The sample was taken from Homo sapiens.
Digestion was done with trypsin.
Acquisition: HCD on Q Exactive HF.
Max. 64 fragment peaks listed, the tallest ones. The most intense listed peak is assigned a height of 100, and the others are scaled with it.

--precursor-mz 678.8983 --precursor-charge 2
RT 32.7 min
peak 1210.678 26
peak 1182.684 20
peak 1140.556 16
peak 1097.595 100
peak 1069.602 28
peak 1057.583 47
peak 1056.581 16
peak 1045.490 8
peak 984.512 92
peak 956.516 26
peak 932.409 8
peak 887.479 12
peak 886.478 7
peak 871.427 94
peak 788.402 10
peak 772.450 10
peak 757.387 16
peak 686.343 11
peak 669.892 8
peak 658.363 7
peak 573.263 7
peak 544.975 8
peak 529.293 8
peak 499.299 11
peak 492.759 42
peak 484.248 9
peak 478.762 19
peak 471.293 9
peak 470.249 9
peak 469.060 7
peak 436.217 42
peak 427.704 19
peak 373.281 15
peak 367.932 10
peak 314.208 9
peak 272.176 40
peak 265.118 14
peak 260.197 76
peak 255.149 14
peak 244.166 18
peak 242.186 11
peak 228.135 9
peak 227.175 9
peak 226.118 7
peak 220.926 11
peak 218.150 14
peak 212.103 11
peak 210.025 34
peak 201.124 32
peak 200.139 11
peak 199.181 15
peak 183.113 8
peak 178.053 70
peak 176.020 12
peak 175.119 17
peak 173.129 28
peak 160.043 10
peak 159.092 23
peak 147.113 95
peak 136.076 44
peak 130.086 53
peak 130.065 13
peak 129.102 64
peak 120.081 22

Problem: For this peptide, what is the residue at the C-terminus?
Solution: Residue: lysine (K).

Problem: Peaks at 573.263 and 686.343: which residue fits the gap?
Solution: The interval measures 113.080 and matches leucine or isoleucine (L/I), residue mass 113.084.

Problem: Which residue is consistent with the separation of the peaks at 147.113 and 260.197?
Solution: The interval measures 113.084 and matches leucine or isoleucine (L/I), residue mass 113.084.

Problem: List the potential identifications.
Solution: {"ASREELANLLIK": "secure, 99%"}

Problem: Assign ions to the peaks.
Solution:
1097.595 b10
147.113 y1
871.427 b8
984.512 b9
260.197 y2
129.102 y1-H2O
130.086 y1-NH3
492.759 b9++
436.217 b8++
1069.602 a10
1210.678 b11
956.516 a9
1182.684 a11
427.704 b8-NH3++
757.387 b7
373.281 y3
199.181 int(LL-CO)
200.139 int(NL-CO)
686.343 b6
242.186 y2-H2O
227.175 int(LL)
228.135 int(NL)
484.248 b9-NH3++
669.892 prec-H2O++
573.263 b5

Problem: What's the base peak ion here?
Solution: The peak at m/z 1097.595 is b10: the first 10 residues (ASREELANLL), charge 1+.

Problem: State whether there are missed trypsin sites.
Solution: 1, on the C-terminal side of R3.